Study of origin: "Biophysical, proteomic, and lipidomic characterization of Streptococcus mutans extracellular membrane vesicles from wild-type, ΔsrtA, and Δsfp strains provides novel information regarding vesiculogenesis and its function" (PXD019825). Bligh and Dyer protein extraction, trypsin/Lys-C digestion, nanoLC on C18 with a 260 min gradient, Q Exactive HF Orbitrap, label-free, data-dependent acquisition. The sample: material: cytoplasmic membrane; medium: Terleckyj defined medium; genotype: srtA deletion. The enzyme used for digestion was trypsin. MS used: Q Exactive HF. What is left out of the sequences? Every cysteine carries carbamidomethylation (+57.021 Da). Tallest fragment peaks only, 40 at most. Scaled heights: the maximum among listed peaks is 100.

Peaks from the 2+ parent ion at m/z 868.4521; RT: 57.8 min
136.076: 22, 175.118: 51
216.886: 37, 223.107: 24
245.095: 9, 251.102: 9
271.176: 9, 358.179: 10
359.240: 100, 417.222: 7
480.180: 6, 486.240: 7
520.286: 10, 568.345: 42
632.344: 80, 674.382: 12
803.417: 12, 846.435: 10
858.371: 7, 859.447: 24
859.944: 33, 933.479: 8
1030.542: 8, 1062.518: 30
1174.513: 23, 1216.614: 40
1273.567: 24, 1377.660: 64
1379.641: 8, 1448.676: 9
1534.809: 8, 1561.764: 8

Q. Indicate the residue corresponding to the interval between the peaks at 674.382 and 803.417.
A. The gap comes to 129.035. The residue that fits is glutamate (E), residue mass 129.043.

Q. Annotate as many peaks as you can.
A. Y immonium 136.076, y1 175.118, a2 223.107, b2 251.102, y2-NH3 271.176, y3 359.240, b4 520.286, y6 674.382, y7 803.417, precursor-H2O++ 859.447, precursor-NH3++ 859.944, b8 933.479, y9 1030.542, b9 1062.518, y11 1216.614, b12 1377.660

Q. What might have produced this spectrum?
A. YSIRGENIEVTDAIR
Confidence: high
Other candidates: none found

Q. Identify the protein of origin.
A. Ribosome hibernation promoting factor (raiA, A0AAX1K1E3), residues 4 to 18.

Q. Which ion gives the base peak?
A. What appears at m/z 359.240 is y3, namely the last 3 residues (AIR), charge 1+.